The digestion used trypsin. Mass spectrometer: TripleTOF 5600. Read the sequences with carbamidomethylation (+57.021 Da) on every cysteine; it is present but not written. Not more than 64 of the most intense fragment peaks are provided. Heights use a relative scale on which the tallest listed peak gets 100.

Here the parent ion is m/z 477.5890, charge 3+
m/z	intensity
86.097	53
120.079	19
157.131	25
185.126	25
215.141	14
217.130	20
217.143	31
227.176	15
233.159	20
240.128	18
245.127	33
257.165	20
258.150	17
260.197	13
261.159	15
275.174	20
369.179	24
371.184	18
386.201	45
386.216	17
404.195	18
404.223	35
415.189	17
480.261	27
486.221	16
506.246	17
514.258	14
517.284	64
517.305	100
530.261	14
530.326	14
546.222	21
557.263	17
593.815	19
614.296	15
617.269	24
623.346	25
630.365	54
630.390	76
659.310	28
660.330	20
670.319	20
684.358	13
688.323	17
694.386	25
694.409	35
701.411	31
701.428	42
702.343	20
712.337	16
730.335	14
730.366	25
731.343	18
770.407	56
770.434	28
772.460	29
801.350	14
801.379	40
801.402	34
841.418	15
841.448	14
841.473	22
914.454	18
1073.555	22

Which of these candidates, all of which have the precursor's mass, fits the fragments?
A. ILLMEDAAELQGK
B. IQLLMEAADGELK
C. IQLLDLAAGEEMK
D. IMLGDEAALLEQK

Option D. Compare the matched b and y ions: 1 for A, 1 for B, 0 for C and 12 for D.

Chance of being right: 99%
Peaks accounted for:
y2 275.174
y4 517.305
y5 630.390
y6 701.411
y7 772.460
y10 1073.555
y11++ 593.815
b5 530.261
b6 659.310
b7 730.335
b8 801.379
b9 914.454
y3-H2O 386.201
b7-H2O 712.337
immonium L/I 86.097